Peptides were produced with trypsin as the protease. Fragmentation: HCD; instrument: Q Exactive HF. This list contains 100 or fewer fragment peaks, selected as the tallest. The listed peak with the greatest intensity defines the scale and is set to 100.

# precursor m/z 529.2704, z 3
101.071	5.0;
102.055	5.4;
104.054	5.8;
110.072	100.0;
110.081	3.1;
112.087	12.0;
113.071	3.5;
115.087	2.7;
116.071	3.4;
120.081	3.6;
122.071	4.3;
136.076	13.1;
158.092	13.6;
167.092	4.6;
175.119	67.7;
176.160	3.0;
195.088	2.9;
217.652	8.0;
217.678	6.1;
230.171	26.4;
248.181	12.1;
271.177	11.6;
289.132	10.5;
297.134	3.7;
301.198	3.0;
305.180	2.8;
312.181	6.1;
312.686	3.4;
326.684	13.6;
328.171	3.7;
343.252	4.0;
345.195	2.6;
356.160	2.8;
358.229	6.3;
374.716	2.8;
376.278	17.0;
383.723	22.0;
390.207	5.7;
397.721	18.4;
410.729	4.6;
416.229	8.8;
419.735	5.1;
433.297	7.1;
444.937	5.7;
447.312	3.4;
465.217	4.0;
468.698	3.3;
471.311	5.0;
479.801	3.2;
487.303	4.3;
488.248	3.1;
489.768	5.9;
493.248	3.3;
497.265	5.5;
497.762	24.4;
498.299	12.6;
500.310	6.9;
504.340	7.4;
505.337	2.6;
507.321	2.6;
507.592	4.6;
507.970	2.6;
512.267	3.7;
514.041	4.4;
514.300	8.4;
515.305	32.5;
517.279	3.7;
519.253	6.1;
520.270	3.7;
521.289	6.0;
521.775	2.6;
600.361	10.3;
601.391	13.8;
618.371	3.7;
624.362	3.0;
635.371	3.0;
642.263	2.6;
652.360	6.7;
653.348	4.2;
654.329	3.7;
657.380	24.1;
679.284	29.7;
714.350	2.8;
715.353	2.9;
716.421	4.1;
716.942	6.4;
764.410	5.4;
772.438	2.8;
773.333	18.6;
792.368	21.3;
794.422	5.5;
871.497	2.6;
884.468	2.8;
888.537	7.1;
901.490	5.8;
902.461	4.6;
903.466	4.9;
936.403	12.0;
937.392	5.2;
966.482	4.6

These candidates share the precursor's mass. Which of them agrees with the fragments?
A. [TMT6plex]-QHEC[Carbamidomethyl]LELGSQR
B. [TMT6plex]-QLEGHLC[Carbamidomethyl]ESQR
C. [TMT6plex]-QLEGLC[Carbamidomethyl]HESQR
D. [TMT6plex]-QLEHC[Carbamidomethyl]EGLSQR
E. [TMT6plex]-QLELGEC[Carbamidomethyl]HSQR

Option B.

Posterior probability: 99%
Peak identities:
- Imm-Q, 101.071
- Imm-E, 102.055
- Imm-H, 110.072
- Imm-R-NH3, 112.087
- y1-NH3, 158.092
- y1, 175.119
- intact tag, 230.171
- b1, 358.229
- y3, 390.207
- b5²⁺, 397.721
- y7²⁺, 465.217
- b2, 471.311
- y4, 519.253
- b3, 600.361
- b4, 657.380
- y5, 679.284
- y6, 792.368